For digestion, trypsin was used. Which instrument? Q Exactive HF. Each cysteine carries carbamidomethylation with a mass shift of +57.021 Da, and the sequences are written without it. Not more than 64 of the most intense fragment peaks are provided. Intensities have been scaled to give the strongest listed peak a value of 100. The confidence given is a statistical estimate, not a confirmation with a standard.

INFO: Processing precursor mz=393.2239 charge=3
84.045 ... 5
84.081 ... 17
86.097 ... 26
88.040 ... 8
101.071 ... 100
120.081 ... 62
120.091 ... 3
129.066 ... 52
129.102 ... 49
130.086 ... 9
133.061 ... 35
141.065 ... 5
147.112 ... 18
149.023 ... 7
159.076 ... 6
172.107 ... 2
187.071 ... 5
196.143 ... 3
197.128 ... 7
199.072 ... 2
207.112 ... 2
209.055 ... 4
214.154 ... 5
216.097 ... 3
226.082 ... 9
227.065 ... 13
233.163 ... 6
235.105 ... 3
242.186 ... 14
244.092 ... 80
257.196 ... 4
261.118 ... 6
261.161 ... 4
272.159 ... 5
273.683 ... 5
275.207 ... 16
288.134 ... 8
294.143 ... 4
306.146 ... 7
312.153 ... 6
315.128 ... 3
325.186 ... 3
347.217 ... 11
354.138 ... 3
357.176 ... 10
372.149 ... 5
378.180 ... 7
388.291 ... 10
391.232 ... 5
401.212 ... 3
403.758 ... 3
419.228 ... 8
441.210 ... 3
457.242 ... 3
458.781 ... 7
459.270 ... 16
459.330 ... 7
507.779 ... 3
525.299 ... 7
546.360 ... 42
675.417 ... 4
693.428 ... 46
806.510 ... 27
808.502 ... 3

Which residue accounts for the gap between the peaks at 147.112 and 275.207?
The gap is 128.095, which matches lysine (K), residue mass 128.095.

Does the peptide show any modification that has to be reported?
No reportable modification.

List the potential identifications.
GADQIFSALKK
Confidence in the match: 0.99

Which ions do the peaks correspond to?
84.05: immonium Q-NH3
84.08: immonium K-NH3
86.10: immonium L/I
88.04: immonium D
101.07: a2
120.08: immonium F
129.07: b2
129.10: y1-H2O
130.09: y1-NH3
141.07: int. SA-H2O
147.11: y1
159.08: int. SA
187.07: int. AD
207.11: int. FS-CO
216.10: a3
226.08: b3-H2O
233.16: int. IF-CO
235.11: int. FS
242.19: int. LK
244.09: b3
257.20: y2-H2O
261.16: int. IF
272.16: int. SAL
273.68: y5^2+
275.21: y2
288.13: int. FSA-H2O
306.15: int. FSA
315.13: int. ADQ
347.22: y6^2+
354.14: b4-H2O
357.18: int. DQI
372.15: b4
388.29: y3
403.76: y7^2+
419.23: int. IFSA
458.78: y8-H2O^2+
459.27: y8-NH3^2+
459.33: y4
525.30: y9^2+
546.36: y5
675.42: y6-H2O
693.43: y6
806.51: y7

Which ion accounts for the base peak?
At m/z 101.071: a2, corresponding to the first 2 residues (GA), charge 1+, minus CO.

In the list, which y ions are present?
y1, y2, y3, y4, y5, y6, y7 and y9.

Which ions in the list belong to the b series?
b2, b3 and b4.

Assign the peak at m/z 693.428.
The signal at m/z 693.428 corresponds to y6, namely the last 6 residues (FSALKK), charge 1+.